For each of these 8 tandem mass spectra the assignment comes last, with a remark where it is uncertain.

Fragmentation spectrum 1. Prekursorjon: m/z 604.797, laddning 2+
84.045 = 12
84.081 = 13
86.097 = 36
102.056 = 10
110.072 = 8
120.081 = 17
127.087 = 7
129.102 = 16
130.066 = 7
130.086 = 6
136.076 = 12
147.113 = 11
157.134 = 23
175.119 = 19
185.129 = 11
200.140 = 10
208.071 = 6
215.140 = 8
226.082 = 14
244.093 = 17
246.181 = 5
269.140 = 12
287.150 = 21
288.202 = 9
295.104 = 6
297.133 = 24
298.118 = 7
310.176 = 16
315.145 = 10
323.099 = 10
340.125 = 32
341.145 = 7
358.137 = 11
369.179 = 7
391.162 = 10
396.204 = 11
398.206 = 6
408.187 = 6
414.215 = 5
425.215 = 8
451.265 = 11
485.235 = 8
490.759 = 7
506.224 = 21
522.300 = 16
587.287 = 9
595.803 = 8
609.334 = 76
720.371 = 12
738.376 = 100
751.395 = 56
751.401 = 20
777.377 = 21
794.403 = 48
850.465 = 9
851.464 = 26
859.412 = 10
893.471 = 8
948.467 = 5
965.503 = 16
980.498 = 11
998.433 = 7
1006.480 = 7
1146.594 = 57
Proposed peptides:
#1 ENNLESAYIR	99%
Organism: Pseudomonas aeruginosa
Marked peaks:
  84.05 imm E-H2O
  86.10 imm L/I
  102.06 a1
  136.08 imm Y
  175.12 y1
  226.08 b2-H2O
  244.09 b2
  288.20 y2
  340.13 b3-H2O
  358.14 b3
  451.27 y3
  522.30 y4
  609.33 y5
  720.37 y6-H2O
  738.38 y6
  851.46 y7
  965.50 y8

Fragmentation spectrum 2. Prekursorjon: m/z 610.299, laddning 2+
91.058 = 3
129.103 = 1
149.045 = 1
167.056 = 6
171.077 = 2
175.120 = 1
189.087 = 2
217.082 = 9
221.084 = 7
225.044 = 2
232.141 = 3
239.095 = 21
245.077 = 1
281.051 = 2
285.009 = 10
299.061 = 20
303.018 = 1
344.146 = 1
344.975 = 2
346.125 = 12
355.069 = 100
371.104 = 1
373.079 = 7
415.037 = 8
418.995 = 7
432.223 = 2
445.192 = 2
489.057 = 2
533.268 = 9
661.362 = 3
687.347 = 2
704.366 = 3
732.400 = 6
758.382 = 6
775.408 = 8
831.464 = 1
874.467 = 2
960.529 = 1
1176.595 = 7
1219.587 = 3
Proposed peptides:
#1 TDEVAK(+43.01)TAEGR	90%
Organism: Pseudomonas aeruginosa
Marked peaks:
  175.12 y1
  189.09 a2
  217.08 b2
  232.14 y2
  344.15 int DEV
  346.13 b3
  432.22 y4
  445.19 b4
  533.27 y5
  687.35 y6-NH3
  704.37 y6
  758.38 y7-NH3
  775.41 y7
  874.47 y8
  1219.59 precursor

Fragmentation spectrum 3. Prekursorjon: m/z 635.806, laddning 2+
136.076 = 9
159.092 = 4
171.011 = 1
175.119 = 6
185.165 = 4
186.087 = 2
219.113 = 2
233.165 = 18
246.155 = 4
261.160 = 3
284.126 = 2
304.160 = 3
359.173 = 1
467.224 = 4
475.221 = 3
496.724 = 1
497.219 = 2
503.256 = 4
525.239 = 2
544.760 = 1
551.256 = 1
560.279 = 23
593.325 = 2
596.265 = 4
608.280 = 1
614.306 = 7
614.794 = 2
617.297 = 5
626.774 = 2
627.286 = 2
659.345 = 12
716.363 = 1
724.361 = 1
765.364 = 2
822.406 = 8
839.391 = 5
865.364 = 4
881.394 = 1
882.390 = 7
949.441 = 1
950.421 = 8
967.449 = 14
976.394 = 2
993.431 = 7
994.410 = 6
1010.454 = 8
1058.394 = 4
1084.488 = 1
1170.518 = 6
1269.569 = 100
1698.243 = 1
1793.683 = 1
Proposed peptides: no reliable match

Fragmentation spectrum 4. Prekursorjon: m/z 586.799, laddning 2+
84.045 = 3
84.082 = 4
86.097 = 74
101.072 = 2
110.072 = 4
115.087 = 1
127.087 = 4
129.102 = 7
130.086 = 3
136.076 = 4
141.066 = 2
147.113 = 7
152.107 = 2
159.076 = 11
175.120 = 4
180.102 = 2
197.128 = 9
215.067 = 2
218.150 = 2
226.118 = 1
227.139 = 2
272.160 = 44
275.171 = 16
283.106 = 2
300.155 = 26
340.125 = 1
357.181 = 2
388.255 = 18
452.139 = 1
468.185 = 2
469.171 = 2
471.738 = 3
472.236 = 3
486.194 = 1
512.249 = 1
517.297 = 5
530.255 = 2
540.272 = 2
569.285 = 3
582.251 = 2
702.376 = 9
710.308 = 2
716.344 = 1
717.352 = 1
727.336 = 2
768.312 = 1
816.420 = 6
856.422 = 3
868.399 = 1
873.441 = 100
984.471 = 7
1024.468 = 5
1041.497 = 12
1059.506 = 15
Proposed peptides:
#1 LE(+57.02)GNNAELGAK	90%
Organism: Pseudomonas aeruginosa
Marked peaks:
  84.05 imm E-H2O
  84.08 imm K-NH3
  86.10 imm L/I
  129.10 y1-H2O
  130.09 y1-NH3
  147.11 y1
  218.15 y2
  272.16 a2
  275.17 y3
  300.16 b2
  388.26 y4
  517.30 y5
  530.26 y10++
  702.38 y7
  768.31 b7-NH3
  816.42 y8
  856.42 y9-NH3
  873.44 y9
  1041.50 y10-H2O
  1059.51 y10

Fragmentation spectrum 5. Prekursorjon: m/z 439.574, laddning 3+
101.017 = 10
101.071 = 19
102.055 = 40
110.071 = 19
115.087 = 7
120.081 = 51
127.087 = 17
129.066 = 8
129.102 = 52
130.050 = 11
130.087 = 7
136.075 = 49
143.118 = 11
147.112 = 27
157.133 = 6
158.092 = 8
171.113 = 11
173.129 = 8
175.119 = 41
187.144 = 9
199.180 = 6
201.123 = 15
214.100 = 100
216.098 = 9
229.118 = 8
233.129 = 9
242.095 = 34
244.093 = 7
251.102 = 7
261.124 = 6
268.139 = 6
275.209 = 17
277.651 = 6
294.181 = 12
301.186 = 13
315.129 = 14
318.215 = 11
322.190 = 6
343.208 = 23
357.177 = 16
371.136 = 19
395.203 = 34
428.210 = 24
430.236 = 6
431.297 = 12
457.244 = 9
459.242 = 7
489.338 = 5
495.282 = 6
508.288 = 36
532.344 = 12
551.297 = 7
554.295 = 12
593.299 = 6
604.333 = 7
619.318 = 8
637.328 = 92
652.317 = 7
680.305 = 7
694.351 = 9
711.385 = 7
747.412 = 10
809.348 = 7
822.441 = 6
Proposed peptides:
#1 LDQAVEETIK(+43.01)K	40%
Marked peaks:
  101.07 imm Q
  102.06 imm E
  129.10 y1-H2O
  130.09 y1-NH3
  147.11 y1
  201.12 a2
  229.12 b2
  301.19 y2-NH3
  318.22 y2
  322.19 y5-H2O++
  357.18 b3
  428.21 b4
  431.30 y3
  532.34 y4

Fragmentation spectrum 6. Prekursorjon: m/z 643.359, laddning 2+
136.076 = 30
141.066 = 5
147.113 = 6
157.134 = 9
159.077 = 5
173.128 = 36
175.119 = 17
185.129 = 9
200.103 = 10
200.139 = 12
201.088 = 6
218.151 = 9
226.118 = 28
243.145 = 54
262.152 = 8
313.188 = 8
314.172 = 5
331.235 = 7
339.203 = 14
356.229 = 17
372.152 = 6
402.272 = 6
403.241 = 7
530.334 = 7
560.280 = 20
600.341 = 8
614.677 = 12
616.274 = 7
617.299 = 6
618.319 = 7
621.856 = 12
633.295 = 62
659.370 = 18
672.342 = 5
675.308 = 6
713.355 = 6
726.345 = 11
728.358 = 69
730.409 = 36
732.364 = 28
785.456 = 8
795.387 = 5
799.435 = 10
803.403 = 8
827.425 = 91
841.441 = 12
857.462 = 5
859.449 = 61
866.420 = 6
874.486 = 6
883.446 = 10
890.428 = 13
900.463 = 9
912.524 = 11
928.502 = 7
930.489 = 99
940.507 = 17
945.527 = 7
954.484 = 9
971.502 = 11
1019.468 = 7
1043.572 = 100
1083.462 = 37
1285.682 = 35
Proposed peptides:
#1 AK(+43.01)LAEAEQALAK	90%
Organism: Pseudomonas aeruginosa
Marked peaks:
  147.11 y1
  200.14 y2-H2O
  218.15 y2
  226.12 b2-NH3
  243.15 b2
  313.19 int QAL
  314.17 b6++
  331.24 y3
  339.20 b3-NH3
  356.23 b3
  402.27 y4
  530.33 y5
  659.37 y6
  730.41 y7
  841.44 y8-H2O
  859.45 y8
  930.49 y9
  1043.57 y10

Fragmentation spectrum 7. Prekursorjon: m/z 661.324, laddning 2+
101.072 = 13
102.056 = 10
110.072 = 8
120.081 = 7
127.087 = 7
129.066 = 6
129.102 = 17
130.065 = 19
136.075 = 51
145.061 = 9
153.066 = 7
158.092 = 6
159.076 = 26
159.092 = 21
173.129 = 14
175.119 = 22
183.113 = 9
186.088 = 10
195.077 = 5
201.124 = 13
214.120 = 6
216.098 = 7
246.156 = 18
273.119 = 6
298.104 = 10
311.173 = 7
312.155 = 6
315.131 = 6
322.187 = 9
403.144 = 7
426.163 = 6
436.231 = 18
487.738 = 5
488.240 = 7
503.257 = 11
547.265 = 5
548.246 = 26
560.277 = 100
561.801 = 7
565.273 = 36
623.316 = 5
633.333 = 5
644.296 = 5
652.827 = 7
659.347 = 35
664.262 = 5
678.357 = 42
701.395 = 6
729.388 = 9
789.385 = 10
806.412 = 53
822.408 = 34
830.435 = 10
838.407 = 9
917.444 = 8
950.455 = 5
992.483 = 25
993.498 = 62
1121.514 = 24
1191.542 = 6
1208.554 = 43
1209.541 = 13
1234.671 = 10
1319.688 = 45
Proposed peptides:
#1 ISEE(+57.02)QLENFR	75%
Marked peaks:
  101.07 imm Q
  102.06 imm E
  120.08 imm F
  158.09 y1-NH3
  173.13 a2
  175.12 y1
  183.11 b2-H2O
  201.12 b2
  312.16 b3-H2O
  322.19 y2
  403.14 int SEE(+57.02)
  436.23 y3
  487.74 y7-H2O++
  547.27 y4-H2O
  548.25 y4-NH3
  565.27 y4
  644.30 b5
  678.36 y5
  789.39 y6-NH3
  806.41 y6
  992.48 y7
  1121.51 y8
  1191.54 y9-NH3
  1208.55 y9

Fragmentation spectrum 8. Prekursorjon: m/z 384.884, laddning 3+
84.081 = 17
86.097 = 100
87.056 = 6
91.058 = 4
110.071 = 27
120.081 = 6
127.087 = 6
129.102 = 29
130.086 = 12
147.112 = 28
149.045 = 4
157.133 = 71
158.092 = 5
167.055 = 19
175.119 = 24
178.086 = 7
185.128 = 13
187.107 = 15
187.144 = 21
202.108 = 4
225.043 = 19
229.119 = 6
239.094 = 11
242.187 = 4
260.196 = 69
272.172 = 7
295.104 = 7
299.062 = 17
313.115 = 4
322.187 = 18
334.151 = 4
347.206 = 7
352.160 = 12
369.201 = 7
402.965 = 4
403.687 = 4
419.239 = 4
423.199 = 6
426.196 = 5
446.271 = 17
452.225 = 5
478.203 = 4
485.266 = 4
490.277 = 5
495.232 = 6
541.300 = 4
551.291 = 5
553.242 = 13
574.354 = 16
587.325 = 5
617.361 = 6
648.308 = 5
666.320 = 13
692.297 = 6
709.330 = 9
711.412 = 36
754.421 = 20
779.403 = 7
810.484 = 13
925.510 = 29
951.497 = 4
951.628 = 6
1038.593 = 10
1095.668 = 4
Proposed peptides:
#1 ALDVHAK(+43.01)DLK	85%
Organism: Pseudomonas aeruginosa
Marked peaks:
  84.08 imm K-NH3
  86.10 imm L/I
  110.07 imm H
  129.10 y1-H2O
  130.09 y1-NH3
  147.11 y1
  157.13 a2
  185.13 b2
  229.12 int LD
  242.19 y2-H2O
  260.20 y2
  352.16 int DVH
  369.20 y6-NH3++
  423.20 int DVHA
  495.23 int HAK(+43.01)D
  541.30 y9++
  617.36 y5
  754.42 y6
  951.50 y8-NH3

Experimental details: The analysed material came from Pseudomonas aeruginosa BWHPSA046. Digestion enzyme: trypsin. The mass spectrometer was Q Exactive Plus. Charge deconvolution was applied to those fragments whose charge was readable.